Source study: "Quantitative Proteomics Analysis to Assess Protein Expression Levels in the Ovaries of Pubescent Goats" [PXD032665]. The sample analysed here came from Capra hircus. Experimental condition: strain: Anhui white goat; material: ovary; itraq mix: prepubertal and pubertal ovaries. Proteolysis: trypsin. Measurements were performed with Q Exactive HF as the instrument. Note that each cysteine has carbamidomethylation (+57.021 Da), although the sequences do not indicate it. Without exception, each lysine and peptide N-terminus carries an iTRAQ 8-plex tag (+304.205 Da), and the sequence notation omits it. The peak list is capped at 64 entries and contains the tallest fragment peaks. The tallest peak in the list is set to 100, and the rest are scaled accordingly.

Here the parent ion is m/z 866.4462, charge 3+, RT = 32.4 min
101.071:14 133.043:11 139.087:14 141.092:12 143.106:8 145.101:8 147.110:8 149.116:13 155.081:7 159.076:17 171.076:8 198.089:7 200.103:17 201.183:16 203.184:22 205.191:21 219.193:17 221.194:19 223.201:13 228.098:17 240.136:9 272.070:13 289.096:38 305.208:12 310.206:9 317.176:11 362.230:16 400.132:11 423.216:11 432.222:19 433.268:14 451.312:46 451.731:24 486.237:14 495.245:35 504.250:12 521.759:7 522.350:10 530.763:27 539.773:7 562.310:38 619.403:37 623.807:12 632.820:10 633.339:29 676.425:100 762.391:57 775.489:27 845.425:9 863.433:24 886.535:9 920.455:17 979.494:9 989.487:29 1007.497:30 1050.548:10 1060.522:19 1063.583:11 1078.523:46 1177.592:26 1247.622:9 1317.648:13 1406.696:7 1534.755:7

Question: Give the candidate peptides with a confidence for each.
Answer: GAEAETGSAVSAAQCQVGPAK
Assignment confidence: confident, 99%

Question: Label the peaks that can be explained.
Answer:
676.43,y4
762.39,b5
451.31,y1
1078.52,b9
289.10,QC internal
562.31,b3
619.40,y3
775.49,y5
1177.59,b10
863.43,b6
1060.52,b9-18
159.08,TG internal
920.46,b7
200.10,AQ internal
362.23,b1
433.27,b2
101.07,immonium Q
1317.65,b12-18
305.21,intact tag
1063.58,y7
133.04,immonium C(cam)
522.35,y2
845.43,b6-18
310.21,y3^2+
1534.76,b14
1406.70,b13
155.08,GP internal